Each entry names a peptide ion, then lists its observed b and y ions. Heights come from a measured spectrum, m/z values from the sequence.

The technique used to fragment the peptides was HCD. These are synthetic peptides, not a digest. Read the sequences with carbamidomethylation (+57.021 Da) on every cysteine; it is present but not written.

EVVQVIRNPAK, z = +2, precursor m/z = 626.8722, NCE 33
-----
mz:147.113 i:26 ann:y1
mz:218.150 i:6 ann:y2
mz:229.118 i:88 ann:b2
mz:315.203 i:25 ann:y3
mz:328.187 i:17 ann:b3
mz:349.719 i:1 ann:y6²⁺
mz:399.253 i:3 ann:y7²⁺
mz:412.753 i:2 ann:b7²⁺
mz:429.246 i:10 ann:y4
mz:456.245 i:17 ann:b4
mz:463.283 i:23 ann:y8²⁺
mz:469.775 i:6 ann:b8²⁺
mz:512.817 i:54 ann:y9²⁺
mz:518.301 i:1 ann:b9²⁺
mz:555.314 i:8 ann:b5
mz:562.351 i:9 ann:y10²⁺
mz:585.347 i:32 ann:y5
mz:668.398 i:2 ann:b6
mz:698.431 i:73 ann:y6
mz:797.499 i:88 ann:y7
mz:824.499 i:12 ann:b7
mz:925.558 i:100 ann:y8
mz:938.542 i:42 ann:b8
mz:1024.626 i:66 ann:y9
mz:1035.595 i:3 ann:b9
mz:1106.632 i:17 ann:b10
mz:1123.695 i:2 ann:y10
-----

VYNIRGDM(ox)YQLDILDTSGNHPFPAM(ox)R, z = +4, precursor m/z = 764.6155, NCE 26
-----
mz:175.119 i:30 ann:y1
mz:263.139 i:21 ann:b2
mz:377.178 i:13 ann:y10³⁺
mz:377.182 i:13 ann:b3
mz:565.264 i:39 ann:y10²⁺
mz:615.788 i:22 ann:y11²⁺
mz:628.790 i:46 ann:b10²⁺
mz:646.367 i:17 ann:b5
mz:673.301 i:45 ann:y12²⁺
mz:697.670 i:18 ann:y18³⁺
mz:729.843 i:65 ann:y13²⁺
mz:734.365 i:46 ann:y6
mz:742.846 i:35 ann:b12²⁺
mz:746.682 i:15 ann:y19³⁺
mz:786.385 i:41 ann:y14²⁺
mz:843.899 i:100 ann:y15²⁺
mz:900.441 i:71 ann:y16²⁺
mz:964.470 i:20 ann:y17²⁺
mz:965.451 i:41 ann:b8
mz:1046.002 i:26 ann:y18²⁺
mz:1256.573 i:16 ann:b10
-----

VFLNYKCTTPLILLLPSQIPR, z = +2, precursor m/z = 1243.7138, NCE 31
-----
mz:175.119 i:4 ann:y1
mz:247.144 i:24 ann:b2
mz:272.172 i:17 ann:y2
mz:360.228 i:8 ann:b3
mz:385.256 i:2 ann:y3
mz:474.271 i:13 ann:b4
mz:600.346 i:2 ann:y5
mz:637.334 i:17 ann:b5
mz:697.399 i:93 ann:y6
mz:765.429 i:5 ann:b6
mz:810.483 i:28 ann:y7
mz:923.567 i:22 ann:y8
mz:1007.082 i:6 ann:y17²⁺
mz:1026.508 i:7 ann:b8
mz:1036.651 i:37 ann:y9
mz:1064.103 i:7 ann:y18²⁺
mz:1120.645 i:5 ann:y19²⁺
mz:1127.555 i:11 ann:b9
mz:1149.735 i:13 ann:y10
mz:1194.180 i:2 ann:y20²⁺
mz:1262.819 i:4 ann:y11
mz:1337.692 i:2 ann:b11
mz:1359.872 i:100 ann:y12
mz:1450.776 i:4 ann:b12
mz:1460.920 i:22 ann:y13
mz:1561.968 i:27 ann:y14
mz:1563.860 i:2 ann:b13
mz:1721.998 i:53 ann:y15
mz:1790.028 i:5 ann:b15
mz:1850.093 i:14 ann:y16
-----

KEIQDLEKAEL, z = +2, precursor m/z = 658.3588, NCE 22
-----
mz:132.102 i:1 ann:y1
mz:258.145 i:3 ann:b2
mz:261.145 i:5 ann:y2
mz:332.182 i:5 ann:y3
mz:371.229 i:6 ann:b3
mz:460.277 i:7 ann:y4
mz:492.772 i:2 ann:b8²⁺
mz:499.287 i:4 ann:b4
mz:528.290 i:20 ann:b9²⁺
mz:589.319 i:5 ann:y5
mz:592.812 i:100 ann:b10²⁺
mz:614.314 i:8 ann:b5
mz:702.403 i:7 ann:y6
mz:727.398 i:6 ann:b6
mz:817.430 i:5 ann:y7
mz:856.441 i:12 ann:b7
mz:945.489 i:4 ann:y8
mz:984.536 i:10 ann:b8
mz:1055.573 i:8 ann:b9
mz:1058.573 i:7 ann:y9
mz:1184.616 i:1 ann:b10
mz:1187.615 i:8 ann:y10
-----

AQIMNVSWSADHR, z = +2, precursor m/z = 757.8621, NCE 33
-----
mz:175.119 i:16 ann:y1
mz:200.103 i:100 ann:b2
mz:312.178 i:94 ann:y2
mz:313.187 i:39 ann:b3
mz:386.180 i:1 ann:y6²⁺
mz:427.205 i:4 ann:y3
mz:429.696 i:1 ann:y7²⁺
mz:444.228 i:3 ann:b4
mz:479.230 i:1 ann:y8²⁺
mz:498.242 i:5 ann:y4
mz:536.252 i:2 ann:y9²⁺
mz:558.270 i:3 ann:b5
mz:585.274 i:16 ann:y5
mz:601.772 i:5 ann:y10²⁺
mz:657.339 i:6 ann:b6
mz:658.314 i:5 ann:y11²⁺
mz:722.344 i:1 ann:y12²⁺
mz:744.371 i:1 ann:b7
mz:771.353 i:16 ann:y6
mz:858.385 i:59 ann:y7
mz:957.454 i:19 ann:y8
mz:1071.497 i:32 ann:y9
mz:1202.537 i:32 ann:y10
mz:1203.546 i:12 ann:b11
mz:1315.621 i:16 ann:y11
-----

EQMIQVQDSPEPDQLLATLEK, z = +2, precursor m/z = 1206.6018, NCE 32
-----
mz:147.113 i:10 ann:y1
mz:258.108 i:99 ann:b2
mz:276.155 i:14 ann:y2
mz:389.149 i:100 ann:b3
mz:389.239 i:27 ann:y3
mz:490.287 i:51 ann:y4
mz:502.233 i:32 ann:b4
mz:561.324 i:56 ann:y5
mz:630.292 i:26 ann:b5
mz:674.408 i:46 ann:y6
mz:677.367 i:3 ann:y12²⁺
mz:729.360 i:32 ann:b6
mz:787.492 i:19 ann:y7
mz:915.551 i:26 ann:y8
mz:1127.631 i:87 ann:y10
mz:1256.673 i:8 ann:y11
mz:1353.726 i:82 ann:y12
mz:1440.758 i:49 ann:y13
mz:1555.785 i:24 ann:y14
mz:1683.844 i:14 ann:y15
mz:1782.912 i:13 ann:y16
-----

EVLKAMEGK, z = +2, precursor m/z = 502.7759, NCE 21
-----
mz:147.113 i:5 ann:y1
mz:204.134 i:100 ann:y2
mz:229.118 i:42 ann:b2
mz:342.202 i:6 ann:b3
mz:388.720 i:39 ann:y7²⁺
mz:438.255 i:19 ann:y8²⁺
mz:464.217 i:8 ann:y4
mz:535.254 i:41 ann:y5
mz:541.334 i:5 ann:b5
mz:663.349 i:43 ann:y6
mz:776.433 i:88 ann:y7
mz:801.417 i:77 ann:b7
-----